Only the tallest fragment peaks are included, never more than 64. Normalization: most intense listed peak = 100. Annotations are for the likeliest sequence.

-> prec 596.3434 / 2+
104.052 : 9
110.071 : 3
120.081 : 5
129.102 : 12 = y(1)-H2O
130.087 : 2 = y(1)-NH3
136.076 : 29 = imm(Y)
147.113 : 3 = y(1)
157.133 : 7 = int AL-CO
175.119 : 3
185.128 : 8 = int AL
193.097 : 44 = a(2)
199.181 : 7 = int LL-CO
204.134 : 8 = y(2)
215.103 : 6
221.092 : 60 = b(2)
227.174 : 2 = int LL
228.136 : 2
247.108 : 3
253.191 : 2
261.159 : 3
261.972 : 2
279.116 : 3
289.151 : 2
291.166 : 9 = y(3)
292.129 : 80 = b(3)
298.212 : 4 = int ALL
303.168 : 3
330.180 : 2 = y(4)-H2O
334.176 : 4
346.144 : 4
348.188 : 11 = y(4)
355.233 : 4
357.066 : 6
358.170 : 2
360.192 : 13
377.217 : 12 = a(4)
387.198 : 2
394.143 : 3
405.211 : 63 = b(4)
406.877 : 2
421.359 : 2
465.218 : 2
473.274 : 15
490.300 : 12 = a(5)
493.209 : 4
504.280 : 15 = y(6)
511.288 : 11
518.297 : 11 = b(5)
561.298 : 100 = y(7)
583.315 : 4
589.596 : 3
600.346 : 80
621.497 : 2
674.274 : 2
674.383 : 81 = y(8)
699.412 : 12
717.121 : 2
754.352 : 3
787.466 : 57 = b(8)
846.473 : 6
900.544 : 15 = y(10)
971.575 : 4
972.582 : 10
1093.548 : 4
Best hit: GYALLIGVGGSGK
Match confidence: 90%
Modified residues: none
Bond coverage: 11 of 12
Species: Drosophila melanogaster
Order not shown by the fragments: G1-Y2

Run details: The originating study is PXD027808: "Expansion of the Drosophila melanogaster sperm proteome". The sample material stems from Drosophila melanogaster. Sample details: strain: w1118; material: sperm from seminal vesicles; time: 7 days old; medium: cornmeal medium. Proteins were proteolysed with trypsin. Instrument = Q Exactive.